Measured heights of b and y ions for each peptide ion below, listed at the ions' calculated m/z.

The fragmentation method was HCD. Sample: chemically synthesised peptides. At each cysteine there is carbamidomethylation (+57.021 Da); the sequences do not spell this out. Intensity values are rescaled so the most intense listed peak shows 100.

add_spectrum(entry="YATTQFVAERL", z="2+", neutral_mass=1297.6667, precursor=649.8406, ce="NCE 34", peak_list=[(235.11, 68, "b2"), (288.20, 19, "y2"), (294.18, 1, "y5(2+)"), (336.16, 15, "b3"), (417.25, 13, "y3"), (431.74, 2, "y7(2+)"), (437.20, 2, "b4"), (488.28, 59, "y4"), (565.26, 1, "b5"), (587.35, 60, "y5"), (712.33, 1, "b6"), (734.42, 100, "y6"), (862.48, 58, "y7"), (963.53, 45, "y8"), (1064.57, 53, "y9"), (1135.61, 16, "y10")])

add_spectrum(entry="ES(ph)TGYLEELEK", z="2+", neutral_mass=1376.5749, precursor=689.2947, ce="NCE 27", peak_list=[(147.11, 14, "y1"), (276.16, 14, "y2"), (297.05, 5, "b2"), (389.24, 13, "y3"), (455.12, 2, "b4"), (462.24, 4, "y7(2+)"), (518.28, 26, "y4"), (647.32, 69, "y5"), (760.41, 100, "y6"), (923.47, 26, "y7"), (980.49, 37, "y8"), (1081.54, 9, "y9")])

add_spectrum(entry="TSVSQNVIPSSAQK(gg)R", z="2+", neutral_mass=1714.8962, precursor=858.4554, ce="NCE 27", peak_list=[(175.12, 1, "y1"), (375.19, 1, "b4"), (503.25, 1, "b5"), (545.32, 1, "y3"), (616.35, 2, "y4"), (617.29, 3, "b6"), (703.38, 2, "y5"), (714.88, 2, "y12(2+)"), (716.36, 10, "b7"), (764.42, 1, "y13(2+)"), (790.42, 2, "y6"), (829.44, 6, "b8"), (887.47, 100, "y7"), (1000.55, 31, "y8"), (1099.62, 8, "y9"), (1213.66, 10, "y10"), (1341.72, 2, "y11"), (1428.76, 3, "y12")])

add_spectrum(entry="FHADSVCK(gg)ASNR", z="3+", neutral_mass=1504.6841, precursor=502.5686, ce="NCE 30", peak_list=[(175.12, 14, "y1"), (285.13, 50, "b2"), (289.16, 7, "y2"), (345.19, 9, "y5(2+)"), (356.17, 11, "b3"), (376.19, 50, "y3"), (425.20, 27, "y6(2+)"), (447.23, 100, "y4"), (471.20, 10, "b4"), (474.74, 3, "y7(2+)"), (518.25, 4, "y8(2+)"), (530.24, 4, "b8(2+)"), (558.23, 20, "b5"), (575.77, 2, "y9(2+)"), (611.29, 15, "y10(2+)"), (657.30, 25, "b6"), (679.82, 5, "y11(2+)"), (689.37, 36, "y5"), (817.33, 11, "b7"), (849.40, 30, "y6"), (1150.53, 2, "y9")])

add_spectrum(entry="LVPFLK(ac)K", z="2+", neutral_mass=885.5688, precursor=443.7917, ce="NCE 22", peak_list=[(147.11, 3, "y1"), (213.16, 15, "b2"), (337.72, 100, "y5(2+)"), (430.30, 2, "y3"), (577.37, 2, "y4"), (674.42, 46, "y5")])

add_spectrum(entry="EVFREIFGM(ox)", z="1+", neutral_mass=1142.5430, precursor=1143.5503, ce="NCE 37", peak_list=[(166.05, 42, "y1"), (229.12, 85, "b2"), (376.19, 25, "b3"), (532.29, 100, "b4"), (661.33, 71, "b5"), (774.41, 29, "b6"), (921.48, 19, "b7"), (978.50, 62, "b8")])

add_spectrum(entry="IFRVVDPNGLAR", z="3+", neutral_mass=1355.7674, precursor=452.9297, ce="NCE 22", peak_list=[(175.12, 3, "y1"), (246.16, 14, "y2"), (258.67, 3, "b4(2+)"), (261.16, 5, "b2"), (308.20, 6, "b5(2+)"), (314.18, 88, "y6(2+)"), (359.24, 10, "y3"), (365.72, 53, "b6(2+)"), (371.70, 7, "y7(2+)"), (414.24, 11, "b7(2+)"), (416.26, 55, "y4"), (417.26, 15, "b3"), (471.26, 9, "b8(2+)"), (499.77, 5, "b9(2+)"), (516.33, 7, "b4"), (530.30, 20, "y5"), (548.81, 15, "y10(2+)"), (615.40, 18, "b5"), (622.35, 27, "y11(2+)"), (627.36, 29, "y6"), (730.42, 100, "b6"), (742.38, 6, "y7"), (827.48, 5, "b7"), (998.54, 2, "b9")])

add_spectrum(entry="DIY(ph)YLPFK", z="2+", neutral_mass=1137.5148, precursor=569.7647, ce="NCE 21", peak_list=[(147.11, 5, "y1"), (229.12, 30, "b2"), (294.18, 3, "y2"), (391.23, 46, "y3"), (472.15, 16, "b3"), (504.32, 8, "y4"), (512.25, 8, "y7(2+)"), (635.21, 17, "b4"), (667.38, 15, "y5"), (748.30, 12, "b5"), (845.35, 1, "b6"), (910.41, 100, "y6"), (992.42, 1, "b7")])

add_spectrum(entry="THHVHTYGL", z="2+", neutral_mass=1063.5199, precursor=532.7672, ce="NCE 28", peak_list=[(132.10, 4, "y1"), (189.12, 12, "y2"), (238.12, 1, "b4(2+)"), (239.11, 100, "b2"), (306.65, 8, "b5(2+)"), (352.19, 17, "y3"), (357.18, 34, "b6(2+)"), (376.17, 24, "b3"), (413.71, 5, "y7(2+)"), (438.71, 31, "b7(2+)"), (453.23, 9, "y4"), (467.22, 37, "b8(2+)"), (475.24, 23, "b4"), (482.24, 26, "y8(2+)"), (590.29, 31, "y5"), (612.30, 23, "b5"), (689.36, 15, "y6"), (713.35, 23, "b6"), (826.42, 87, "y7"), (876.41, 4, "b7"), (933.43, 5, "b8"), (963.48, 1, "y8")])

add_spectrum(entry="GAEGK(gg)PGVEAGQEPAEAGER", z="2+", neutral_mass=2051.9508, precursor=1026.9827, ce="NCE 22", peak_list=[(175.12, 4, "y1"), (361.18, 7, "y3"), (432.22, 7, "y4"), (557.27, 100, "b5"), (729.35, 24, "y7"), (748.85, 15, "y15(2+)"), (810.41, 17, "b8"), (858.40, 8, "y8"), (869.92, 7, "y16(2+)"), (898.43, 23, "y17(2+)"), (939.45, 9, "b9"), (962.95, 10, "y18(2+)"), (1010.49, 11, "b10"), (1043.48, 16, "y10"), (1114.51, 12, "y11"), (1195.57, 4, "b12"), (1243.55, 17, "y12"), (1324.61, 19, "b13"), (1399.64, 4, "y14"), (1496.70, 100, "y15"), (1621.75, 5, "b16")])

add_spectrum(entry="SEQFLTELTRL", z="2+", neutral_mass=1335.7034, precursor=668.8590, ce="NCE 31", peak_list=[(132.10, 6, "y1"), (217.08, 29, "b2"), (345.14, 39, "b3"), (389.25, 10, "y3"), (492.21, 14, "b4"), (502.33, 19, "y4"), (631.38, 25, "y5"), (732.43, 100, "y6"), (845.51, 68, "y7"), (992.58, 56, "y8"), (1120.64, 24, "y9")])